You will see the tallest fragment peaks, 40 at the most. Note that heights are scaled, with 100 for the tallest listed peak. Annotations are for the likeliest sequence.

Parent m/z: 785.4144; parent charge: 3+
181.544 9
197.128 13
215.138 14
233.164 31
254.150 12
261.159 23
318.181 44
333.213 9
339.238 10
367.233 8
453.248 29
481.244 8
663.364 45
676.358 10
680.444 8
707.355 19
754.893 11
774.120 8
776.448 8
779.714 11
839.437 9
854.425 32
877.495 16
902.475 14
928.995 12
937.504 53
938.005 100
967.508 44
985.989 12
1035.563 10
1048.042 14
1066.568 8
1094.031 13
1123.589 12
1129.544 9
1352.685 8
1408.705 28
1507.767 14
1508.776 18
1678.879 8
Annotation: 197.128 int(PV), 233.164 a2, 254.150 int(PVG), 261.159 b2, 318.181 b3, 333.213 y2, 367.233 int(PVGI), 453.248 a4, 481.244 b4, 707.355 y6, 839.437 y16 2+, 854.425 y7, 928.995 y18-NH3 2+, 937.504 y18 2+, 938.005 y18 2+ isotope, 967.508 y8, 1066.568 y9, 1123.589 y10, 1408.705 y13, 1507.767 y14, 1508.776 y14 isotope
Candidate: IFGYPVGIVGNNGVLFSESAK(cm)K - 0.70; IFGYPVGIVGNNGVLFSESAKK(cm) - 0.05
Neutral mass: 2353.221 Da

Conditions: The sample is from Homo sapiens. The sample: strain: JVM2; material: nuclear protein extract; genotype: BioID2-SOX11 fusion; treatment: doxycycline 0.1 ug/mL and biotin 50 uM; time: 24 h; extract: streptavidin pull-down of biotinylated proteins. The enzyme used for digestion was trypsin. MS instrument: Orbitrap Fusion Lumos | fragmentation: HCD.